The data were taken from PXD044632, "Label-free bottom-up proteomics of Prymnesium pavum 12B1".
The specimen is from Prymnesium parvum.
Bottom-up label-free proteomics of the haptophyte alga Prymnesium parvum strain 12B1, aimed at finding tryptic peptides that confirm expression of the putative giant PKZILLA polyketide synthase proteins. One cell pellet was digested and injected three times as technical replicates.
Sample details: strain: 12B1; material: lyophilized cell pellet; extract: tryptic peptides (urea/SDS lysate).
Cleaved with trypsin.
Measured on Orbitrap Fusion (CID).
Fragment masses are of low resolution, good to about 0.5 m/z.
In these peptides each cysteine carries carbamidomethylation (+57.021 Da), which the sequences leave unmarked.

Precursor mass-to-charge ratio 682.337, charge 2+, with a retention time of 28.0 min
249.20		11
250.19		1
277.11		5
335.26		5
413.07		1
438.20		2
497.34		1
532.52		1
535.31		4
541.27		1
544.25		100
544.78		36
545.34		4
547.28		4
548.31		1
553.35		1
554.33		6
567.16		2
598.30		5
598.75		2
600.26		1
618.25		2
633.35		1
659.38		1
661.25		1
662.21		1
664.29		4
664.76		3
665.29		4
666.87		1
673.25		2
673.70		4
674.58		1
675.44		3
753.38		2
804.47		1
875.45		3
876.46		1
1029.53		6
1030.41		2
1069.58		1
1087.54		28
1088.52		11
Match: YIPDAEKPDTSK
Confidence: 0.99
PTMs: none
Calculated mass: 1362.6667 Da
Share of listed intensity explained: 68%
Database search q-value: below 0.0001
Protein match: L-type lectin-like domain-containing protein (AB1Y20_006791, A0AB34J1P1)
Location: 180-191
Observed mass: 1362.659 Da
Assignments:
249.20		11 a2
250.19		1 ?
277.11		5 b2
335.26		5 y3
413.07		1 ?
438.20		2 y8^2
497.34		1 ?
532.52		1 ?
535.31		4 y10-H2O^2
541.27		1 ?
544.25		100 y10^2
544.78		36 ?
545.34		4 ?
547.28		4 y5
548.31		1 y5 13C
553.35		1 ?
554.33		6 ?
567.16		2 ?
598.30		5 ?
598.75		2 ?
600.26		1 ?
618.25		2 ?
633.35		1 ?
659.38		1 ?
661.25		1 ?
662.21		1 ?
664.29		4 ?
664.76		3 ?
665.29		4 ?
666.87		1 ?
673.25		2 precursor-H2O^2
673.70		4 ?
674.58		1 ?
675.44		3 y6
753.38		2 ?
804.47		1 ?
875.45		3 y8
876.46		1 y8 13C
1029.53		6 b9
1030.41		2 b9 13C
1069.58		1 ?
1087.54		28 y10
1088.52		11 y10 13C